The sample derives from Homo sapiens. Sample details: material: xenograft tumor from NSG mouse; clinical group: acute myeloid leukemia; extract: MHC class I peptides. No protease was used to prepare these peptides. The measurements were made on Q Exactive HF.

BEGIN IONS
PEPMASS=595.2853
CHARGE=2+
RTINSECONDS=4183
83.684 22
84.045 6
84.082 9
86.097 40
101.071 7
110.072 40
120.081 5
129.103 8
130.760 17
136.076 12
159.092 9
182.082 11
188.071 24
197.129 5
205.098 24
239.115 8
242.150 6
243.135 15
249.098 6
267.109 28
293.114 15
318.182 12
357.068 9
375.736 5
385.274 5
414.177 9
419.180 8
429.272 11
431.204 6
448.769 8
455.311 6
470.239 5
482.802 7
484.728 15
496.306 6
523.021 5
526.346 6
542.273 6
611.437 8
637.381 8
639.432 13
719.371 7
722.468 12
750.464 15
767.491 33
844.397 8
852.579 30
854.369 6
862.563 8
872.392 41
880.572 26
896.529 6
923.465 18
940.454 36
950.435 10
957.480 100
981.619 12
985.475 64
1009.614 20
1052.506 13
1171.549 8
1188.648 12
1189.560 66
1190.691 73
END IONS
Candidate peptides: {"HEFKSNELW": "near certain"}
Formula: C55H76N14O16; Matched intensity: 48%; Bond coverage: 6 of 8; Measured neutral mass: 1188.556 Da; Residues the ladder does not order: S5-E7
Fragment assignments: E-H2O immonium = 84.045, K-NH3 immonium = 84.082, L/I immonium = 86.097, H immonium = 110.072, F immonium = 120.081, W immonium = 159.092, y1+ = 205.098, a2+ = 239.115, b2-H2O+ = 249.098, b2+ = 267.109, y2+ = 318.182, b3+ = 414.177, b8-NH3++ = 484.728, b4+ = 542.273, a7+ = 844.397, b7+ = 872.392, y7+ = 923.465, a8+ = 957.480, b8+ = 985.475, y8+ = 1052.506, precursor+ = 1189.560
Likely also present: GRIKAIQLEY, 2+, precursor 595.85. Ions: y1+ = 182.082, b4+ = 455.311, b5+ = 526.346, b6+ = 639.432, b7+ = 767.491, b8+ = 880.572, b9+ = 1009.614